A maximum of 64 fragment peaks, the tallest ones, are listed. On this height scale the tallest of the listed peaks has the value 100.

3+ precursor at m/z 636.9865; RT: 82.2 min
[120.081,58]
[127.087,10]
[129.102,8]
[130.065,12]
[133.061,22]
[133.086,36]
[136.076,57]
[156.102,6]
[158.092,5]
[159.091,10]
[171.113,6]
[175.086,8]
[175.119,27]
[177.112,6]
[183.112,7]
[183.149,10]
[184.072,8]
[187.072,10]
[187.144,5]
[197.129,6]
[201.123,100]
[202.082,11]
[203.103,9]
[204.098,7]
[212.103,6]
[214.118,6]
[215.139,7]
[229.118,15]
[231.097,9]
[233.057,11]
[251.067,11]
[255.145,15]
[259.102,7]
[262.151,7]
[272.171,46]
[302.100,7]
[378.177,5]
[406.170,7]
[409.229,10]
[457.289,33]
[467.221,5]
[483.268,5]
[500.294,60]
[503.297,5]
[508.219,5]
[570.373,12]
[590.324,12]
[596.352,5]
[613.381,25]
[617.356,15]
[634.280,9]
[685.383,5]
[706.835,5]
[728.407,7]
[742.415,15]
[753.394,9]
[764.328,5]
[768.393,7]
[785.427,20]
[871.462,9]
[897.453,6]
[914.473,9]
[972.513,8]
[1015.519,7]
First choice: DLGSNFFLTEGDIGK[Carbamyl]PR (0.90)
Chemical formula: C84H129N23O28; Calculated mass: 1907.9377 Da; Explained intensity: 57%; Cleavages seen: 11 of 16; Organism: Salpingoeca rosetta; Residues whose order the peaks leave open: G3-F6, F7-L8, G14-K15
Fragment ions: y1 (175.12) | y2 (272.17) | y4 (500.29) | y5 (613.38) | y6 (728.41) | y7 (785.43) | y8 (914.47) | y9 (1015.52) | y16++ (897.45) | b2 (229.12) | b6 (634.28) | y1-NH3 (158.09) | y2-NH3 (255.15) | y4-NH3 (483.27) | y5-NH3 (596.35) | y7-NH3 (768.39) | b7-NH3 (764.33) | a2 (201.12) | int. LG (171.11) | int. SN-H2O (184.07) | int. EG (187.07) | int. LT-CO (187.14) | int. LT-H2O (197.13) | int. SN (202.08) | int. TE-CO (203.10) | int. LT (215.14) | int. TE (231.10) | int. GSN (259.10) | int. EGD (302.10) | int. GSNF (406.17) | imm(F) (120.08)

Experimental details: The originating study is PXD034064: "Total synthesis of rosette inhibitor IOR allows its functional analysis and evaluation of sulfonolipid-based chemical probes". For digestion, trypsin was used.